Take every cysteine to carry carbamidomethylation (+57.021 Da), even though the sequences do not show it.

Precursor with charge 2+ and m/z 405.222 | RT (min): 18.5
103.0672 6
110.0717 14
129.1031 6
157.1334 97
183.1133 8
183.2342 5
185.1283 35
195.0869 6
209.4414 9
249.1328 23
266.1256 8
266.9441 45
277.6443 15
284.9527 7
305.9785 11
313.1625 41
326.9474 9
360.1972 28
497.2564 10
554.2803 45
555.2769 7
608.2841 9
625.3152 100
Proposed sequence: ALAGHQGR
Confidence: high
Mods: none; Backbone bonds with an ion: 4 of 7; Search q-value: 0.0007; Taxon: Homo sapiens; Residues the ladder does not order: A1-L2, Q6-R8
Peak annotations:
- imm(H), 110.0717
- a2, 157.1334
- b2, 185.1283
- internal GH, 195.0869
- y4²⁺, 249.1328
- internal HQ, 266.1256
- y5²⁺, 277.6443
- y6²⁺, 313.1625
- y3, 360.1972
- y4, 497.2564
- y5, 554.2803
- y6-NH3, 608.2841
- y6, 625.3152

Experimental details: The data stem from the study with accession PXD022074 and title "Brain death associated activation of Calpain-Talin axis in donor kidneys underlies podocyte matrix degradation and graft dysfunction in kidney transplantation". The analysed material came from Homo sapiens. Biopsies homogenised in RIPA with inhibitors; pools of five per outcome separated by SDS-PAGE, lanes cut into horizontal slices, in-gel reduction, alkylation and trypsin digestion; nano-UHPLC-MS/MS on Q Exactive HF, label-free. Experimental condition: run type: fraction series; material: kidney cortex biopsy, pooled; fraction: gel slice 01. Peptides were generated by digestion with trypsin. Instrument used: Q Exactive HF.